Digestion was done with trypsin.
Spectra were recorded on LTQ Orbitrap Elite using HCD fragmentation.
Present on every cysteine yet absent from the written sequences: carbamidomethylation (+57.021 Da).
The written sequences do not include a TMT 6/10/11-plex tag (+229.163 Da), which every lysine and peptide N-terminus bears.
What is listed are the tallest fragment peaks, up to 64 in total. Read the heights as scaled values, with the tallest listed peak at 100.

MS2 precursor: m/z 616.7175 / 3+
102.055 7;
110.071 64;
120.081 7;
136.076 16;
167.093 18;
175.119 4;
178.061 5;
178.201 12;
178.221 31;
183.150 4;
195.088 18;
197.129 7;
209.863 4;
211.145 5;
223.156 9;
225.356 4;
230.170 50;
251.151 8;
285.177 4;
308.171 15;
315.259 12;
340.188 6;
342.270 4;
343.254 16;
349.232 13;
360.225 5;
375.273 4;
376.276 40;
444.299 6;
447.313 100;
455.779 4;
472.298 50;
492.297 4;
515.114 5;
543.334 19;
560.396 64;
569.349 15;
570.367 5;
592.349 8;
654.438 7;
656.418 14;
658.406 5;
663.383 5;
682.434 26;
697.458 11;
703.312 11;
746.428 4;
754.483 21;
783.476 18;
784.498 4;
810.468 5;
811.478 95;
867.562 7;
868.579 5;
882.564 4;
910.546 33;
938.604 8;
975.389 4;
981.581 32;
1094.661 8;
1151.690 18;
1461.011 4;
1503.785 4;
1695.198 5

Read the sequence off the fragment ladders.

The neutral mass of the precursor (m/z 616.7175, 3+) is 1847.131 Da.

With water plus a proton (19.018) as the starting point, the y ladder from the C-terminus reads:
y1 376.276: +357.258 = K(+229.16)
y2 447.313: +71.037 = A
y3 560.396: +113.083 = L/I
y4 697.458: +137.062 = H
y5 754.483: +57.025 = G
y6 867.562: +113.079 = L/I
y7 938.604: +71.042 = A
Delta mass, final y ion to intact peptide (MH+): 909.53 = a gap that this step does not resolve

The b ions, taken from the N-terminus, build up from a proton (1.007):
b1 343.254: +342.247 = L/I with the terminal +229.16
b2 472.298: +129.044 = E
b3 569.349: +97.051 = P
b4 682.434: +113.085 = L/I
b5 811.478: +129.044 = E
b6 910.546: +99.068 = V
b7 981.581: +71.035 = A
b8 1094.661: +113.080 = L/I
b9 1151.690: +57.029 = G

Peptide matched to the spectrum: IEPLEVALGHLAK, computed mass 1847.129 Da. The masses do not tell L from I, so that choice is not read from the ladders.

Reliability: almost certain
Assignments:
376.276  y1
447.313  y2
560.396  y3
697.458  y4
349.232  y4 2+
754.483  y5
867.562  y6
938.604  y7
343.254  b1
472.298  b2
569.349  b3
682.434  b4
811.478  b5
910.546  b6
981.581  b7
1094.661  b8
1151.690  b9
315.259  a1
444.299  a2
654.438  a4
167.093  GH-CO internal
183.150  PL-CO internal
195.088  GH internal
211.145  PL internal
223.156  HL-CO internal
251.151  HL internal
308.171  LGH internal
340.188  EPL internal
102.055  E immonium
110.071  H immonium
230.170  tag ion